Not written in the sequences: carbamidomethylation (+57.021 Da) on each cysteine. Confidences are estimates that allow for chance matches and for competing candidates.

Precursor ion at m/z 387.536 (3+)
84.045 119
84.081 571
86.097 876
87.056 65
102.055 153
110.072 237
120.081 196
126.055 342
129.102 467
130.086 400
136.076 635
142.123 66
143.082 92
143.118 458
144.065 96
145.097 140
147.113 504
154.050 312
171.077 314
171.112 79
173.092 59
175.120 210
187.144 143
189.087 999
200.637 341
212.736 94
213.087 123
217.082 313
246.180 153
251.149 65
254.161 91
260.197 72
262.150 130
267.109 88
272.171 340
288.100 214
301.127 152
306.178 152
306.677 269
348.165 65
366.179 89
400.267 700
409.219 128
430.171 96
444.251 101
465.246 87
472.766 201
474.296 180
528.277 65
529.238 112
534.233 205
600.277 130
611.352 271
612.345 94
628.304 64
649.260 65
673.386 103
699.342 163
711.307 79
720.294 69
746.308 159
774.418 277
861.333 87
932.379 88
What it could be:
1) SEGLYHEVVK	99%
Mods: none | Elemental formula: C52H81N13O17 | Calculated monoisotopic mass: 1159.5873 Da | Cleavages seen: 7 of 9 | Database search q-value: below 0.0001 | Source protein: Histone-lysine N-methyltransferase Smyd1 (Smyd1, P97443) | Location: 321-330 | Organism: Mus musculus | Residues whose order the peaks leave open: S1-E2, E7-V8
Assignments:
189.09  a2
86.10  immonium L/I
136.08  immonium Y
84.08  immonium K-NH3
147.11  y1
129.10  y1-H2O
130.09  y1-NH3
217.08  b2
774.42  y6
611.35  y5
110.07  immonium H
472.77  y8(2+)
474.30  y4
246.18  y2
102.06  immonium E
306.18  y5(2+)
84.05  immonium E-H2O
529.24  internal YHEV
444.25  y7(2+)
430.17  internal YHE
366.18  internal HEV
465.25  internal HEVV
528.28  y9-H2O(2+)
348.17  internal HEV-H2O

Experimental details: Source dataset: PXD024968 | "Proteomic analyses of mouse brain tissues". The sample material stems from Mus musculus. The digestion used trypsin. Which instrument and fragmentation? Q Exactive HF and HCD.